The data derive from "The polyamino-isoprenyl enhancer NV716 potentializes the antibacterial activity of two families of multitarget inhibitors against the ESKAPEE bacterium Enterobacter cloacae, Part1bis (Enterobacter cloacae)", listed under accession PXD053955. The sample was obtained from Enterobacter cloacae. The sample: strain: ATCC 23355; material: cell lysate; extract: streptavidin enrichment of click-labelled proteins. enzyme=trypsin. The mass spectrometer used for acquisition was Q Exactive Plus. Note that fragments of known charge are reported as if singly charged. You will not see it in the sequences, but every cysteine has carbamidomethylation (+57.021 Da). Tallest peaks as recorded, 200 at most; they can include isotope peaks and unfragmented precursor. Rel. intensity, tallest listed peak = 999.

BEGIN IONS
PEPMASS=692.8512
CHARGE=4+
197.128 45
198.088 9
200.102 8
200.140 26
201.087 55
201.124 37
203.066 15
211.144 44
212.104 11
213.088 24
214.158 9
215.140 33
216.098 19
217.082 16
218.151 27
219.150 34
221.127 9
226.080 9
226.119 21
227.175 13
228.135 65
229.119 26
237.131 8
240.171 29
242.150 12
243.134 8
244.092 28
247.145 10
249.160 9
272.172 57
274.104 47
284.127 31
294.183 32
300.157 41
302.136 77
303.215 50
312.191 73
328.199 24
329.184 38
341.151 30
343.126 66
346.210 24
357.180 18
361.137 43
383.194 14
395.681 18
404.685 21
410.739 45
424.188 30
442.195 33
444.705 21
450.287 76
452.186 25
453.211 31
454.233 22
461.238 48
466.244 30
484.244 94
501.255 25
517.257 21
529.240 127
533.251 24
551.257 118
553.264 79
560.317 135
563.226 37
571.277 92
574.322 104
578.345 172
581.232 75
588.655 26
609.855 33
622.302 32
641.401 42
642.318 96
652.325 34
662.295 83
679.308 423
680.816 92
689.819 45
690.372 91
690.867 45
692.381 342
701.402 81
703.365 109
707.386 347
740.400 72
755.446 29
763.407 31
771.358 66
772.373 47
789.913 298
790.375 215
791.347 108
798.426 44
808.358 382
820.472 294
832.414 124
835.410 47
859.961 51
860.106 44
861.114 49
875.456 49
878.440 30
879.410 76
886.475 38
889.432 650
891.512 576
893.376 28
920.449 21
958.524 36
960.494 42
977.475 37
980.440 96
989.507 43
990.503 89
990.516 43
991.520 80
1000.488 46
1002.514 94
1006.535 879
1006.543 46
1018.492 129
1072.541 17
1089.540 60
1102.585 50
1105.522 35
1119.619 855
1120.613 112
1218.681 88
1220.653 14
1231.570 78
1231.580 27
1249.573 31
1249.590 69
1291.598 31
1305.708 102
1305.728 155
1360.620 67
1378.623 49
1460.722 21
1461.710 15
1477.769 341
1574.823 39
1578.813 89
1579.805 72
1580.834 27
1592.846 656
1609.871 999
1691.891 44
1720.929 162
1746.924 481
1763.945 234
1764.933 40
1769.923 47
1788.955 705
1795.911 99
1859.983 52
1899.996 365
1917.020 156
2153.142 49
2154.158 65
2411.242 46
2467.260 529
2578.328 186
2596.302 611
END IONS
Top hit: TAEGGAEHVQPITGDSVLDALEQFRK
Assignment confidence: 0.50
Alternatives: TAEGGAEHVQPITGDSVLDAIEQFRK (confidence 0.50)
Precursor neutral mass: 2767.376 Da
Matched peaks, assuming the first: 197.128 = int. IT-H2O; 200.140 = int. VQ-CO; 201.087 = int. AE; 201.124 = int. LD-CO; 203.066 = int. DS; 211.144 = int. PI; 215.140 = int. IT; 226.119 = int. QP; 228.135 = int. VQ; 229.119 = int. LD; 243.134 = int. LE; 244.092 = int. EGG; 274.104 = int. TGD; 284.127 = b3-H2O; 294.183 = int. PIT-H2O; 300.157 = int. LDA; 302.136 = b3; 303.215 = y2; 312.191 = int. PIT; 341.151 = b4-H2O; 361.137 = int. TGDS; 410.739 = y6++; 450.287 = y3; 484.244 = int. PITGD; 560.317 = y9++; 571.277 = int. PITGDS; 578.345 = y4; 609.855 = y10++; 707.386 = y5; 789.913 = y14++; 820.472 = y6; 886.475 = y16-NH3++; 891.512 = y7; 980.440 = b10; 989.507 = y8-NH3; 990.516 = y8-NH3 13C; 1006.535 = y8; 1102.585 = y9-NH3; 1119.619 = y9; 1120.613 = y9 13C; 1218.681 = y10; 1305.708 = y11; 1460.722 = y13-NH3; 1477.769 = y13; 1578.813 = y14; 1579.805 = y14 13C; 1691.891 = y15; 1788.955 = y16; 1899.996 = y17-NH3; 1917.020 = y17; 2153.142 = y19; 2154.158 = y19 13C; 2467.260 = y23; 2578.328 = y24-H2O; 2596.302 = y24